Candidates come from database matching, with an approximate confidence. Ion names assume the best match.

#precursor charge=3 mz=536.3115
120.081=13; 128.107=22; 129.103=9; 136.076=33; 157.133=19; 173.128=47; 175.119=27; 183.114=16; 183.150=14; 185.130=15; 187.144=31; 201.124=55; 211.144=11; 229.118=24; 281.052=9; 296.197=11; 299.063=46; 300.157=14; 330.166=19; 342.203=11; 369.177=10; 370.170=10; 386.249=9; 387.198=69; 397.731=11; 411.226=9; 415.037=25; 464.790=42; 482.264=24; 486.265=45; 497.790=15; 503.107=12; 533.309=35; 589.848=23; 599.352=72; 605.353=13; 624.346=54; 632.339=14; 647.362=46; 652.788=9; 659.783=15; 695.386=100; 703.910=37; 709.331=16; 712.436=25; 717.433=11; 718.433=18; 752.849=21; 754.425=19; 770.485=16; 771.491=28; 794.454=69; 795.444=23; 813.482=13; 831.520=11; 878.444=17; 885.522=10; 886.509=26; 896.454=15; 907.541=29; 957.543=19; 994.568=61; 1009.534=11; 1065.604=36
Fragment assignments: imm(Y) 136.076, int. LA-CO 157.133, a2 173.128, y1 175.119, b2-H2O 183.114, int. LA 185.130, b2 201.124, int. LD 229.118, b3-H2O 296.197, int. DLA 300.157, int. TLD 330.166, int. LDL 342.203, y7^2 397.731, b4-H2O 411.226, y9^2 497.790, y10^2 533.309, y11^2 589.848, y5 624.346, y12^2 647.362, y6 695.386, y13^2 703.910, y14^2 754.425, y7 794.454, b8 813.482, y8 907.541, y9 994.568, y10 1065.604
Potential peptides:
1. VTLDLASLVAGTKYR	99%
Elemental formula: C72H123N19O22 | Theoretical neutral mass: 1605.9090 Da | Matched intensity: 52% | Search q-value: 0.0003 | Protein match: ATPase AAA-2 domain protein (Celly_2413, F0RHG4) | Protein positions: 272-286 | Taxon: Cellulophaga lytica | Observed mass: 1605.913 Da | Cleavage: one end was not made by the enzyme

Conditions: Organisms in this study: Cellulophaga lytica and Pseudosulfitobacter pseudonitzschiae. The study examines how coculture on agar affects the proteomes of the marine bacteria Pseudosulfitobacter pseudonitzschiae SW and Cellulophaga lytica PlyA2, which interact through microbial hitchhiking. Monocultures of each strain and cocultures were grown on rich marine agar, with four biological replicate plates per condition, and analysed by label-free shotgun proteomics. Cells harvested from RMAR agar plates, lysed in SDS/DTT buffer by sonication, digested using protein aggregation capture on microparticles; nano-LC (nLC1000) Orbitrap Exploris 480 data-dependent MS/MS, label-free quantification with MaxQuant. Conditions of this sample: material: cells from agar colonies; medium: RMAR agar (1.2% agar). Proteolysis was carried out with trypsin. The peptide ions were fragmented by HCD; the mass spectrometer was Orbitrap Exploris 480.